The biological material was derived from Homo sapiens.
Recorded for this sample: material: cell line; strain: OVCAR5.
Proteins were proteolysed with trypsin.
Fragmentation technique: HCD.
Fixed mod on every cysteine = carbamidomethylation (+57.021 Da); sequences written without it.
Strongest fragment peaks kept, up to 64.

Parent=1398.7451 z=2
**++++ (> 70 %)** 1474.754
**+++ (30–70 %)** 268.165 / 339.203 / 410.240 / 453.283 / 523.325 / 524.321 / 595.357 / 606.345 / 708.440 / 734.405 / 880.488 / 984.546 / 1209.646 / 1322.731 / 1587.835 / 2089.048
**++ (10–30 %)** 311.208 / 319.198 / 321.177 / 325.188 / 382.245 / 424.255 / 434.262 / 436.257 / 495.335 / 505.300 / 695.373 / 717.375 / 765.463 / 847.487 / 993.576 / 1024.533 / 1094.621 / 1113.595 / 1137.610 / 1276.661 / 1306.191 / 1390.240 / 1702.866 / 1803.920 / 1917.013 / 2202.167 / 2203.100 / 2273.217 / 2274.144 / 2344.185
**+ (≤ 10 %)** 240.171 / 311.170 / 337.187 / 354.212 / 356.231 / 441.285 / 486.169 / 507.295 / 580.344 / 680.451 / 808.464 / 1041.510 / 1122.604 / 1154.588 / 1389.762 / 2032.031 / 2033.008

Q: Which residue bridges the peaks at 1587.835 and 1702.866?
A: The residue matching the gap of 115.031 is aspartate (D), residue mass 115.027.

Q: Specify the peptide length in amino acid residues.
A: 27 residues.

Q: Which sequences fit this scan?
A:
#1 GKPAVAALGDLTDLPTYEHIQTALSSK - 0.99

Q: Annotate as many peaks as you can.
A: y13 (1474.754); b8 (708.440); int(PAV) (268.165); y14 (1587.835); b14 (1322.731); int(PAVAA) (410.240); b13 (1209.646); int(PAVA) (339.203); y7 (734.405); b10 (880.488); b6 (524.321); y9 (984.546); b7 (595.357); y19 (2089.048); b5 (453.283); int(PAVAAL) (523.325); y6 (606.345); b11 (993.576); y16 (1803.920); y8 (847.487); y17 (1917.013); y15 (1702.866); y5 (505.300); b5-NH3 (436.257); y10 (1113.595); y4 (434.262); b9 (765.463); b12 (1094.621); prec-NH3 2+ (1390.240); y25 2+ (1306.191); y3 (321.177); y7-NH3 (717.375); y22 (2344.185); y11 (1276.661); b4-NH3 (337.187); y18 (2032.031); b6-NH3 (507.295); a8 (680.451); b4 (354.212)

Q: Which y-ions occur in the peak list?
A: y3, y4, y5, y6, y7, y8, y9, y10, y11, y13, y14, y15, y16, y17, y18, y19, y22 and y25.